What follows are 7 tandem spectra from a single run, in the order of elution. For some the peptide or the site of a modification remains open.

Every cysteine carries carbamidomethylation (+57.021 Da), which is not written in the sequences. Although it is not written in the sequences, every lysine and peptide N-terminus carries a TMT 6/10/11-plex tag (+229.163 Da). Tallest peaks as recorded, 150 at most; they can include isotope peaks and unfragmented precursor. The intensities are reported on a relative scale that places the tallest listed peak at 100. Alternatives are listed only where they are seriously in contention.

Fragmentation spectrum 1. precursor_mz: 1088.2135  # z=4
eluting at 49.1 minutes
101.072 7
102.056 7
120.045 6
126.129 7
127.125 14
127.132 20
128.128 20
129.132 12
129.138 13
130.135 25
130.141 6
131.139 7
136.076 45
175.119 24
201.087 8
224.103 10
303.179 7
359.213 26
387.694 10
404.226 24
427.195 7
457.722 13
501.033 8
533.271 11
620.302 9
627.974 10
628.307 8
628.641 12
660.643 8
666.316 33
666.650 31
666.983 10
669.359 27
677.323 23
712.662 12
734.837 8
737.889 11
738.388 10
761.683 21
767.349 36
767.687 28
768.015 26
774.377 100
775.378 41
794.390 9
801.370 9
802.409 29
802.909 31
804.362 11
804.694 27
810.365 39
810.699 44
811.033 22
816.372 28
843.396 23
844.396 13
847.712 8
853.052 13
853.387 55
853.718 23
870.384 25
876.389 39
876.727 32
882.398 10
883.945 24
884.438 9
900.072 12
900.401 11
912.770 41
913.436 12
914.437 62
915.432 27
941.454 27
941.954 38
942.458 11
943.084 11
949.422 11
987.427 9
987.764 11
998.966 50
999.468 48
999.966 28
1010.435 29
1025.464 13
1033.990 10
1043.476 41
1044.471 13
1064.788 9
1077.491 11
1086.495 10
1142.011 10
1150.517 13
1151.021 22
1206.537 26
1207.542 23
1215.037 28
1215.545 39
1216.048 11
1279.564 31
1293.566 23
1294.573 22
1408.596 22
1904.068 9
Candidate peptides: {"EYGSQEGKHEYDDSSEEQSAEDSYEAS(+79.97)PGSETQR": 0.99}
Precursor mass error: +3.8 ppm
Marked peaks: 101.072 is Q immonium, 102.056 is E immonium, 126.129 is tag reporter, 127.125 is tag reporter, 127.132 is tag reporter, 128.128 is tag reporter, 129.132 is tag reporter, 129.138 is tag reporter, 130.135 is tag reporter, 130.141 is tag reporter, 131.139 is tag reporter, 136.076 is Y immonium, 175.119 is y1, 201.087 is internal AE, 303.179 is y2, 359.213 is b1, 387.694 is y7++, 404.226 is y3, 457.722 is y9-H3PO4++, 533.271 is y4, 620.302 is y5, 627.974 is b12+++, 628.307 is b12+++ isotope, 628.641 is b12+++ 2nd isotope, 666.316 is b13+++, 666.650 is b13+++ isotope, 666.983 is b13+++ 2nd isotope, 669.359 is b8++, 677.323 is y6, 737.889 is b9++, 738.388 is b9++ isotope, 767.349 is b16+++, 767.687 is b16+++ isotope, 768.015 is b16+++ 2nd isotope, 774.377 is y7, 775.378 is y7 isotope, 794.390 is b5, 802.409 is b10++, 802.909 is b10++ isotope, 810.365 is b17+++, 810.699 is b17+++ isotope, 811.033 is b17+++ 2nd isotope, 843.396 is y8-H3PO4, 844.396 is y8-H3PO4 isotope, 853.052 is b18+++, 883.945 is b11++, 914.437 is y9-H3PO4, 915.432 is y9-H3PO4 isotope, 941.454 is b12++, 941.954 is b12++ isotope, 942.458 is b12++ 2nd isotope, 998.966 is b13++, 999.468 is b13++ isotope, 999.966 is b13++ 2nd isotope, 1043.476 is y10-H3PO4, 1044.471 is y10-H3PO4 isotope, 1077.491 is b15-NH3++, 1142.011 is b16-NH3++, 1150.517 is b16++, 1151.021 is b16++ isotope, 1206.537 is y11-H3PO4, 1207.542 is y11-H3PO4 isotope, 1215.037 is b17++, 1215.545 is b17++ isotope, 1216.048 is b17++ 2nd isotope, 1293.566 is y12-H3PO4, 1294.573 is y12-H3PO4 isotope, 1408.596 is y13-H3PO4

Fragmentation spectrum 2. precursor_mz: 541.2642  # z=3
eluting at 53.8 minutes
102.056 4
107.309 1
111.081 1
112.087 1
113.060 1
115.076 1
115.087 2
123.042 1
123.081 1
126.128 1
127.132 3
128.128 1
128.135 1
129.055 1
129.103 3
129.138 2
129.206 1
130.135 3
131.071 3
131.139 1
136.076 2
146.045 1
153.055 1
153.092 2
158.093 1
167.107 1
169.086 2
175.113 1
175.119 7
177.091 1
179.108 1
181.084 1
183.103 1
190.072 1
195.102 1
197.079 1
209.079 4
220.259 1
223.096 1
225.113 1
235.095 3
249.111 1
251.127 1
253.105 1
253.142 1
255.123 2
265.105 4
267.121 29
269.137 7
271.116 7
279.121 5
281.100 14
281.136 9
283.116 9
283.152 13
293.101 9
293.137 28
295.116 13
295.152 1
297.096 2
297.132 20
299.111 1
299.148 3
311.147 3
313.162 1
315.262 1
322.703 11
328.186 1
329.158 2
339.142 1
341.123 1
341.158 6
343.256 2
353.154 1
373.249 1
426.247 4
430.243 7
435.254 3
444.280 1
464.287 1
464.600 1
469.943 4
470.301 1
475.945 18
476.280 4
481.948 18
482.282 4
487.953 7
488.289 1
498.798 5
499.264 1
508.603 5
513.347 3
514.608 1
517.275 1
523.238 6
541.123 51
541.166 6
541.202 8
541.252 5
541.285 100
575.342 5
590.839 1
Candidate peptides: {"IYS(+79.97)PVRS(+79.97)PSAR": 0.90}
Precursor mass error: +4.8 ppm
Marked peaks: 112.087 is R-NH3 immonium, 126.128 is tag reporter, 127.132 is tag reporter, 128.128 is tag reporter, 128.135 is tag reporter, 129.138 is tag reporter, 130.135 is tag reporter, 131.139 is tag reporter, 136.076 is Y immonium, 158.093 is y1-NH3, 175.119 is y1, 315.262 is a1, 328.186 is y6-H3PO4++, 343.256 is b1, 426.247 is y8-H3PO4++, 430.243 is y4, 464.287 is b6-H3PO4++, 499.264 is y5-H3PO4, 508.603 is parent-H3PO4+++, 575.342 is b3-H3PO4

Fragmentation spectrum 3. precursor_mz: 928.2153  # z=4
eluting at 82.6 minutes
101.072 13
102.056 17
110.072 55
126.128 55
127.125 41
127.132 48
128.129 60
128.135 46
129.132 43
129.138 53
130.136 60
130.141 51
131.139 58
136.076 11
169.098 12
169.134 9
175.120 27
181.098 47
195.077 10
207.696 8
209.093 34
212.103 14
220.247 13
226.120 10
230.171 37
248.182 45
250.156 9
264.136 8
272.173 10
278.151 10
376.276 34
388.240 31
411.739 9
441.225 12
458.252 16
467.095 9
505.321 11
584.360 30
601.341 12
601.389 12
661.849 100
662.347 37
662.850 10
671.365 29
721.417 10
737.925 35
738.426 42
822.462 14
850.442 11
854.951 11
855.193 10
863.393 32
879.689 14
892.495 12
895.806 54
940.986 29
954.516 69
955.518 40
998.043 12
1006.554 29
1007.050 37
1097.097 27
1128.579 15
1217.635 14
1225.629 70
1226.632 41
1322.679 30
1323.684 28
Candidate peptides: {"GTPVHTPKES(+79.97)PAGT(+79.97)PNPTPPSSPSVGGVPWR": 0.50, "GTPVHTPKES(+79.97)PAGTPNPT(+79.97)PPSSPSVGGVPWR": 0.30}
Marked peaks (top candidate): 102.056 is E immonium, 110.072 is H immonium, 126.128 is tag reporter, 127.125 is tag reporter, 127.132 is tag reporter, 128.129 is tag reporter, 128.135 is tag reporter, 129.132 is tag reporter, 129.138 is tag reporter, 130.136 is tag reporter, 130.141 is tag reporter, 131.139 is tag reporter, 169.098 is internal PA, 175.120 is y1, 212.103 is internal PN, 226.120 is internal PAG, 230.171 is whole tag, 388.240 is b2, 411.739 is b6++, 441.225 is y3-NH3, 458.252 is y3, 584.360 is b4, 661.849 is y13++, 662.347 is y13++ isotope, 662.850 is y13++ 2nd isotope, 671.365 is y6, 721.417 is b5, 737.925 is b10-H3PO4++, 738.426 is b10-H3PO4++ isotope, 822.462 is b6, 940.986 is b14-H3PO4++, 954.516 is y9, 955.518 is y9 isotope, 1128.579 is y11, 1225.629 is y12, 1226.632 is y12 isotope, 1322.679 is y13, 1323.684 is y13 isotope

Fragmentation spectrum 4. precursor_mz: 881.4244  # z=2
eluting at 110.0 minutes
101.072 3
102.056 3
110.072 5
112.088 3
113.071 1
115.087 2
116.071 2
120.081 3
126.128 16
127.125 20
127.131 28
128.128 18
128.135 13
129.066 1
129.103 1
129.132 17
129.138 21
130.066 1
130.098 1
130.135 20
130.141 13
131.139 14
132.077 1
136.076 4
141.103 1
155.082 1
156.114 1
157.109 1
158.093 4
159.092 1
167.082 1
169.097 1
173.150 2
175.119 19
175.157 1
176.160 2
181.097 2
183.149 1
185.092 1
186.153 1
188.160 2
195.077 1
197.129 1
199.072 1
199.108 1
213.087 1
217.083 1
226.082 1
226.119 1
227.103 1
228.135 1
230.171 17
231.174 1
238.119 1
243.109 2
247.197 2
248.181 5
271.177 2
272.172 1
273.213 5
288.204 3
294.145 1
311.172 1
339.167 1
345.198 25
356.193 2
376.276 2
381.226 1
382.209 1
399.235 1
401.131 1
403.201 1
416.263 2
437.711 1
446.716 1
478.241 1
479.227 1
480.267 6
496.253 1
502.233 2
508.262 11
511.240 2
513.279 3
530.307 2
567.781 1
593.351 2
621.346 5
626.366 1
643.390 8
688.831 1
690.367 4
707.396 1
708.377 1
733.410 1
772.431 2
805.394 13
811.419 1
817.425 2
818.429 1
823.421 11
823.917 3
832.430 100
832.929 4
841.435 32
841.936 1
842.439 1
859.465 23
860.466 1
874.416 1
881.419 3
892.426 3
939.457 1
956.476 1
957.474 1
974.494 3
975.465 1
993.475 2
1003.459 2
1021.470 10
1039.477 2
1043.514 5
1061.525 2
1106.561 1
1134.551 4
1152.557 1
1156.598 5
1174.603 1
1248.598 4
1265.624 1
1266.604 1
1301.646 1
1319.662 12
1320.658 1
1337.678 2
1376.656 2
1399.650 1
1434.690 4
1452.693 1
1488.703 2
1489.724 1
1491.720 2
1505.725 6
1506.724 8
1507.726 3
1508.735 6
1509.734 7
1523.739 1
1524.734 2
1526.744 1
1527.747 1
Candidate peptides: {"DYLS(+79.97)DSELNQLR": 0.99}
Precursor mass error: +8.9 ppm
Marked peaks: 101.072 is Q immonium, 102.056 is E immonium, 112.088 is R-NH3 immonium, 126.128 is tag reporter, 127.125 is tag reporter, 127.131 is tag reporter, 128.128 is tag reporter, 128.135 is tag reporter, 129.132 is tag reporter, 129.138 is tag reporter, 130.135 is tag reporter, 130.141 is tag reporter, 131.139 is tag reporter, 136.076 is Y immonium, 157.109 is y1-H2O, 158.093 is y1-NH3, 175.119 is y1, 199.072 is internal SE-H2O, 217.083 is internal SE, 228.135 is internal LN, 230.171 is whole tag, 231.174 is whole tag isotope, 243.109 is internal NQ, 271.177 is y2-NH3, 288.204 is y2, 345.198 is b1, 356.193 is internal LNQ, 399.235 is y3-NH3, 416.263 is y3, 480.267 is a2, 508.262 is b2, 513.279 is y4-NH3, 530.307 is y4, 593.351 is a3, 621.346 is b3, 626.366 is y5-NH3, 643.390 is y5, 690.367 is b4-H3PO4, 772.431 is y6, 805.394 is b5-H3PO4, 832.430 is parent-H3PO4++, 832.929 is parent-H3PO4++ isotope, 859.465 is y7, 860.466 is y7 isotope, 881.419 is parent++, 892.426 is b6-H3PO4, 956.476 is y8-H2O, 957.474 is y8-NH3, 974.494 is y8, 1021.470 is b7-H3PO4, 1043.514 is y9-H3PO4, 1134.551 is b8-H3PO4, 1156.598 is y10-H3PO4, 1248.598 is b9-H3PO4, 1319.662 is y11-H3PO4, 1320.658 is y11-H3PO4 isotope, 1376.656 is b10-H3PO4

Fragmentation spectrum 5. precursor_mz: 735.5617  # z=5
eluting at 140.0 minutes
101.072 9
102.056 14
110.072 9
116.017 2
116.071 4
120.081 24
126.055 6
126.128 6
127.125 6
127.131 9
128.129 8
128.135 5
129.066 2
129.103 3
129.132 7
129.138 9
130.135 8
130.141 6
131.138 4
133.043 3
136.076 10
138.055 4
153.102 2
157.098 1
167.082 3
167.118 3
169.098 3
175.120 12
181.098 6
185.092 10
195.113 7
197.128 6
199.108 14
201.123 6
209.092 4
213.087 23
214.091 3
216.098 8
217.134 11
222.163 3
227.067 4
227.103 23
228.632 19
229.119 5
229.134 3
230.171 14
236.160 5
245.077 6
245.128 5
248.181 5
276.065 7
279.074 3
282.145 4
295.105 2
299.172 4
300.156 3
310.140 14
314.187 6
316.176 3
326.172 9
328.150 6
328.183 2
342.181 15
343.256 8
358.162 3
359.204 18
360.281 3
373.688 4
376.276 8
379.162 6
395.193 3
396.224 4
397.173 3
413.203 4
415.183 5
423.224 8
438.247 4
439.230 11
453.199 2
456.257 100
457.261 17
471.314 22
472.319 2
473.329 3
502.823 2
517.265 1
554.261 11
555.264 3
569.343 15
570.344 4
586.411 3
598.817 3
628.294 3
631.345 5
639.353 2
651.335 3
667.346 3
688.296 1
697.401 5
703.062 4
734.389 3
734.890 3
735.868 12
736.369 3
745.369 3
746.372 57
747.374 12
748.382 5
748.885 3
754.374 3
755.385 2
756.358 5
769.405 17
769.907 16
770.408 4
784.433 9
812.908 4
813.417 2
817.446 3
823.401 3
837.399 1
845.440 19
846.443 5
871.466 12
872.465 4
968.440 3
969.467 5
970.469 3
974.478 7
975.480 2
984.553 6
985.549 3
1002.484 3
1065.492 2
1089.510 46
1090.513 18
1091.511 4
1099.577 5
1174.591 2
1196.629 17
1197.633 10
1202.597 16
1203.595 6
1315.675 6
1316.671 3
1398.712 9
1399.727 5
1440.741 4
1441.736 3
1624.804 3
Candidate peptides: {"LQCDVEDIIT(+79.97)PEPETSPPFPDLSSQLPPSR": 0.70, "LQCDVEDIITPEPETS(+79.97)PPFPDLSSQLPPSR": 0.25, "LQCDVEDIITPEPET(+79.97)SPPFPDLSSQLPPSR": 0.05}
Marked peaks (top candidate): 101.072 is Q immonium, 102.056 is E immonium, 120.081 is F immonium, 126.128 is tag reporter, 127.125 is tag reporter, 127.131 is tag reporter, 128.129 is tag reporter, 128.135 is tag reporter, 129.132 is tag reporter, 129.138 is tag reporter, 130.135 is tag reporter, 130.141 is tag reporter, 131.138 is tag reporter, 133.043 is C(cam) immonium, 157.098 is internal SP-CO, 167.082 is internal SP-H2O, 167.118 is internal PP-CO, 175.120 is y1, 185.092 is internal SP, 195.113 is internal PP, 199.108 is internal PE-CO, 201.123 is internal LS, 209.092 is internal PE-H2O, 213.087 is internal PD, 214.091 is internal PD isotope, 216.098 is internal SQ, 217.134 is internal PF-CO, 227.067 is internal ED-H2O, 227.103 is internal PE, 228.632 is y4++, 229.119 is internal VE, 229.134 is y4++ isotope, 230.171 is whole tag, 245.077 is internal ED, 245.128 is internal PF, 276.065 is internal CD, 279.074 is internal T(+79.97)P, 282.145 is internal SPP, 295.105 is internal IT(+79.97), 310.140 is internal PET-H2O, 326.172 is internal PDL, 328.150 is internal PET, 342.181 is y3-NH3, 343.256 is b1, 358.162 is internal EDI, 359.204 is y3, 413.203 is internal PDLS, 415.183 is internal PETS, 438.247 is y4-H2O, 439.230 is y4-NH3, 453.199 is internal PEPE, 456.257 is y4, 457.261 is y4 isotope, 471.314 is b2, 472.319 is b2 isotope, 554.261 is internal PPFPD, 555.264 is internal PPFPD isotope, 569.343 is y5, 570.344 is y5 isotope, 598.817 is y11++, 628.294 is internal PDLSSQ, 631.345 is b3, 667.346 is internal PPFPDL, 697.401 is y6, 746.372 is b4, 747.374 is b4 isotope, 748.382 is b4 2nd isotope, 769.405 is y14++, 769.907 is y14++ isotope, 770.408 is y14++ 2nd isotope, 784.433 is y7, 817.446 is a5, 845.440 is b5, 846.443 is b5 isotope, 871.466 is y8, 872.465 is y8 isotope, 974.478 is b6, 975.480 is b6 isotope, 984.553 is y9, 985.549 is y9 isotope, 1089.510 is b7, 1090.513 is b7 isotope, 1091.511 is b7 2nd isotope, 1099.577 is y10, 1196.629 is y11, 1197.633 is y11 isotope, 1202.597 is b8, 1203.595 is b8 isotope, 1315.675 is b9, 1316.671 is b9 isotope, 1398.712 is b10-H3PO4, 1399.727 is b10-H3PO4 isotope, 1440.741 is y13, 1441.736 is y13 isotope

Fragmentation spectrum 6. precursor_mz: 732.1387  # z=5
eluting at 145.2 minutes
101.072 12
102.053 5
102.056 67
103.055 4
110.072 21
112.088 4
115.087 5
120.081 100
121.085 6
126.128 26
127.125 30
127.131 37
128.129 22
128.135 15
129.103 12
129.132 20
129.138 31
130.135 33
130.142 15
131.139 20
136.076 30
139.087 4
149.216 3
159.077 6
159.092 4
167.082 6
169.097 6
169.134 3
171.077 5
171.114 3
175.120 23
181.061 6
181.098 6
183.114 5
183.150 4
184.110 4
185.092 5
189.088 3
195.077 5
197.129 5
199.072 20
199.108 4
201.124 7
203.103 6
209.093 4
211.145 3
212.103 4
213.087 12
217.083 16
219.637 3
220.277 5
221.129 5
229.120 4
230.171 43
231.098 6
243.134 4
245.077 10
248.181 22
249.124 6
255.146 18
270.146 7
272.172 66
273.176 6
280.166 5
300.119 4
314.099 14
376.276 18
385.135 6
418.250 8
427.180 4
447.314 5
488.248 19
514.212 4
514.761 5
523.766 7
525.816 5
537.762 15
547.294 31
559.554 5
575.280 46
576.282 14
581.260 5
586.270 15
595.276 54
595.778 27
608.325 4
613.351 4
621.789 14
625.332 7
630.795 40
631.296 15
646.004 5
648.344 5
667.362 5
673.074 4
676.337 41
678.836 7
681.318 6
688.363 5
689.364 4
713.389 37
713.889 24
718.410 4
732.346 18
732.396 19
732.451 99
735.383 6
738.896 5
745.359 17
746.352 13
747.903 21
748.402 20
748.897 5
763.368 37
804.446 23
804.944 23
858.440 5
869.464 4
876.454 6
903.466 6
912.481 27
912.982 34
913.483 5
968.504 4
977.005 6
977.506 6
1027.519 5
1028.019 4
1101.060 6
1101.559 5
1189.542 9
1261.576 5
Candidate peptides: {"STEESLS(+79.97)EDAFTESELS(+79.97)PIREELLSSEPR": 0.99}
Precursor mass error: +8.2 ppm
Marked peaks: 102.056 is E immonium, 112.088 is R-NH3 immonium, 120.081 is F immonium, 121.085 is F immonium isotope, 126.128 is tag reporter, 127.125 is tag reporter, 127.131 is tag reporter, 128.129 is tag reporter, 128.135 is tag reporter, 129.132 is tag reporter, 129.138 is tag reporter, 130.135 is tag reporter, 130.142 is tag reporter, 131.139 is tag reporter, 175.120 is y1, 183.114 is internal SL-H2O, 183.150 is internal PI-CO, 189.088 is internal ES-CO, 199.072 is internal ES-H2O, 201.124 is internal SL, 203.103 is internal TE-CO, 211.145 is internal PI, 213.087 is internal TE-H2O, 217.083 is internal ES, 221.129 is internal FT-CO, 230.171 is whole tag, 231.098 is internal TE, 243.134 is internal EL, 245.077 is internal ED, 249.124 is internal FT, 255.146 is y2-NH3, 272.172 is y2, 273.176 is y2 isotope, 418.250 is b2, 488.248 is y4, 547.294 is b3, 575.280 is y5, 576.282 is y5 isotope, 608.325 is y10++, 625.332 is internal PIREE, 648.344 is a4, 676.337 is b4, 688.363 is y6, 689.364 is y6 isotope, 713.389 is y12++, 713.889 is y12++ isotope, 745.359 is b5-H2O, 747.903 is y13-H3PO4++, 748.402 is y13-H3PO4++ isotope, 748.897 is y13-H3PO4++ 2nd isotope, 763.368 is b5, 804.446 is y14-H3PO4++, 804.944 is y14-H3PO4++ isotope, 858.440 is b6-H2O, 876.454 is b6, 912.481 is y8-H2O, 913.483 is y8-H2O isotope, 977.005 is y17-H3PO4++, 977.506 is y17-H3PO4++ isotope, 1027.519 is y18-H3PO4++, 1028.019 is y18-H3PO4++ isotope, 1101.060 is y19-H3PO4++, 1101.559 is y19-H3PO4++ isotope, 1189.542 is b9-H3PO4

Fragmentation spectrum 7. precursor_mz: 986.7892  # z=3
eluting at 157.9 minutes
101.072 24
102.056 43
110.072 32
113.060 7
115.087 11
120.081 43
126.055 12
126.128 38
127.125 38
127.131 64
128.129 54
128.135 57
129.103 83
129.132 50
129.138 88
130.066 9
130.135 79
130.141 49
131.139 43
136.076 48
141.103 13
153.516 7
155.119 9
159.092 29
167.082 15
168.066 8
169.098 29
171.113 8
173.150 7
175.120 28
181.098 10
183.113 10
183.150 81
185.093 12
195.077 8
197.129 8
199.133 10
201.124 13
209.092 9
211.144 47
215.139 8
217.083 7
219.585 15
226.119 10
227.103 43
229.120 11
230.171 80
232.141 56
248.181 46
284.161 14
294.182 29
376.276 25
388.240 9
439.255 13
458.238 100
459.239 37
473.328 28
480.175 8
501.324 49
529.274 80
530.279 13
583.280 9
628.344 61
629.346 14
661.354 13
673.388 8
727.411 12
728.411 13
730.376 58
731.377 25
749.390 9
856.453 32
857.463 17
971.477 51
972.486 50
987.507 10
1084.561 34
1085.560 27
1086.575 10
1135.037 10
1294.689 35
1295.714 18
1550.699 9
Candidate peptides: {"TGLCS(+79.97)PEDNSLT(+79.97)PLLDEVVAPEGR": 0.60, "TGLCS(+79.97)PEDNS(+79.97)LTPLLDEVVAPEGR": 0.35}
Marked peaks (top candidate): 102.056 is E immonium, 126.128 is tag reporter, 127.125 is tag reporter, 127.131 is tag reporter, 128.129 is tag reporter, 128.135 is tag reporter, 129.132 is tag reporter, 129.138 is tag reporter, 130.135 is tag reporter, 130.141 is tag reporter, 131.139 is tag reporter, 141.103 is internal AP-CO, 169.098 is internal AP, 171.113 is internal GL, 175.120 is y1, 181.098 is y3++, 183.113 is internal SL-H2O, 183.150 is internal PL-CO, 201.124 is internal SL, 209.092 is internal PE-H2O, 211.144 is internal PL, 227.103 is internal PE, 229.120 is internal LD, 230.171 is whole tag, 232.141 is y2, 388.240 is b2, 439.255 is internal PLLD, 458.238 is y4, 459.239 is y4 isotope, 473.328 is a3, 501.324 is b3, 529.274 is y5, 530.279 is y5 isotope, 628.344 is y6, 629.346 is y6 isotope, 661.354 is b4, 727.411 is y7, 730.376 is b5-H3PO4, 731.377 is b5-H3PO4 isotope, 856.453 is y8, 857.463 is y8 isotope, 971.477 is y9, 972.486 is y9 isotope, 1084.561 is y10, 1085.560 is y10 isotope, 1294.689 is y12

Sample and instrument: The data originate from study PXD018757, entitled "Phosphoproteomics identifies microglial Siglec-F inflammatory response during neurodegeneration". Origin (species): Mus musculus. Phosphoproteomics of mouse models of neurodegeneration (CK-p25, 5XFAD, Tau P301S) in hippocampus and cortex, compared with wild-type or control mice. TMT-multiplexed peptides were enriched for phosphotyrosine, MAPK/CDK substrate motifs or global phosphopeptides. The enzyme used for digestion was trypsin. Fragmentation = HCD.